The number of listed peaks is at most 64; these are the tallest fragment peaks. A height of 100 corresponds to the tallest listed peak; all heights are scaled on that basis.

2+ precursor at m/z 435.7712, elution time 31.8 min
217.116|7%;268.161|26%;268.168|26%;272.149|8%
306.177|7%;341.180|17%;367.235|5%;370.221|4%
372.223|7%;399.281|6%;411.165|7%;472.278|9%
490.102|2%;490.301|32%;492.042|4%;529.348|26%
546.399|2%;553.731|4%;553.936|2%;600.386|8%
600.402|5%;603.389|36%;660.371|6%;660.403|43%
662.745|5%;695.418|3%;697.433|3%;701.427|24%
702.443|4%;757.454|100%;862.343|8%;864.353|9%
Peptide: IPGITITR
ID confidence: fairly high
Modified residues: none
Chemical formula: C39H71N11O11
Monoisotopic mass: 869.5335 Da
Explained intensity: 57%
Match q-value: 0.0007
Protein match: TonB-dependent receptor (CCNA_02923, A0A0H3CDG0)
Position in protein: 92-99
Peaks accounted for: 268.168 (b_3) | 370.221 (y_7-18^2+) | 372.223 (y_3-17) | 472.278 (y_4-18) | 490.301 (y_4) | 603.389 (y_5) | 660.403 (y_6) | 757.454 (y_7)

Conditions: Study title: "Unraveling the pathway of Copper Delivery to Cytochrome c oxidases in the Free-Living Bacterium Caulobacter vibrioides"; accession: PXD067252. The material is from Caulobacter vibrioides NA1000. Experimental condition: strain: NA1000; material: whole cells. Proteolytic enzyme: trypsin. Analysis was carried out on timsTOF Pro.